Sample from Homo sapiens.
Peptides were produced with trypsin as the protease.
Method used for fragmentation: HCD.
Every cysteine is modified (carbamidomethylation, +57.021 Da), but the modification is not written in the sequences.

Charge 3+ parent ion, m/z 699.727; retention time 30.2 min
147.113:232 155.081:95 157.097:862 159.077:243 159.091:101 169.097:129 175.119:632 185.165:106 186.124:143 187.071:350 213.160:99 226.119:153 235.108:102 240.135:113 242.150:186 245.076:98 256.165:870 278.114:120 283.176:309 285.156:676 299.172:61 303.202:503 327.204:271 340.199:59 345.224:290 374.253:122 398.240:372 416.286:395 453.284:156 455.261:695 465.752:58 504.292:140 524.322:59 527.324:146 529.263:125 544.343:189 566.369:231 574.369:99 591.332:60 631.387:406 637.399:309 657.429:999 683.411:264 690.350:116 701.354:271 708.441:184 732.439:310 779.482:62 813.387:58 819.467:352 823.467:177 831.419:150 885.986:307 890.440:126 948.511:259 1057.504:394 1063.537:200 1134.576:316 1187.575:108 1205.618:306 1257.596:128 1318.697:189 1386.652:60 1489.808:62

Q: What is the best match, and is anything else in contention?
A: (+43.01)-IVAPGKGILAADESTGSIAKR - 99%

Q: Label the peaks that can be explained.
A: y1 (175.119); y3 (374.253); y5 (574.369); y6 (631.387); y7 (732.439); y8 (819.467); y9 (948.511); y10 (1063.537); y11 (1134.576); y12 (1205.618); y13 (1318.697); y18^2+ (885.986); b1 (157.097); b2 (256.165); b3 (327.204); b8 (779.482); y9-H2O^2+ (465.752); internal-APG (226.119); internal-PGK (283.176); internal-PGKG (340.199); internal-PGKGI (453.284); internal-PGKGIL (566.369)

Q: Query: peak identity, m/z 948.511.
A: The peak at m/z 948.511 is assigned to y9, which represents the last 9 residues (ESTGSIAKR), charge 1+.